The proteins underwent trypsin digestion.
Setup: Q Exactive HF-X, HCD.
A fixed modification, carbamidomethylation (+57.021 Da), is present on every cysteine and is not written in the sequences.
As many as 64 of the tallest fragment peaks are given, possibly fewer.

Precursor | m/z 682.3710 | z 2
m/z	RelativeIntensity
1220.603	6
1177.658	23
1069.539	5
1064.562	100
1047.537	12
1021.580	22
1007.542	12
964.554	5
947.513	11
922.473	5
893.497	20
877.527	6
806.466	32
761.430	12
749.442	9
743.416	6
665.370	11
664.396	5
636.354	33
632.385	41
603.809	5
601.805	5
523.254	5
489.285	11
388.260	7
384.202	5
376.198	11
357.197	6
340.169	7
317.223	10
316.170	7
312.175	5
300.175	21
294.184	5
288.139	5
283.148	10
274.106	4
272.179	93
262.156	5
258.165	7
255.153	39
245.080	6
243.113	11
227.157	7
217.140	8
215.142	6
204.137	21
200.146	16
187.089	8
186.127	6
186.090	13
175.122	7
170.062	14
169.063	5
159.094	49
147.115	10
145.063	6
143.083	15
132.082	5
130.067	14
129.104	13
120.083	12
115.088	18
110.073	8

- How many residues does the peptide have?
  The peptide is 12 residues long.

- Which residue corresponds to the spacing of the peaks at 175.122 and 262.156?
  The match is serine (S): gap 87.034, residue mass 87.032.

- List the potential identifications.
  WLGNSGIFLNSR (prob. 99%)

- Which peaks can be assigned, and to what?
  120.083 imm. F, 145.063 SG internal, 159.094 imm. W, 175.122 y1, 262.156 y2, 272.179 a2, 300.175 b2, 357.197 b3, 376.198 y3, 489.285 y4, 636.354 y5, 749.442 y6, 806.466 y7, 893.497 y8, 1007.542 y9, 1047.537 y10-NH3, 1064.562 y10, 1177.658 y11

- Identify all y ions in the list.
  y1, y2, y3, y4, y5, y6, y7, y8, y9, y10 and y11.

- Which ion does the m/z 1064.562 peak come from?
  The signal at m/z 1064.562 corresponds to y10, namely the last 10 residues (GNSGIFLNSR), charge 1+.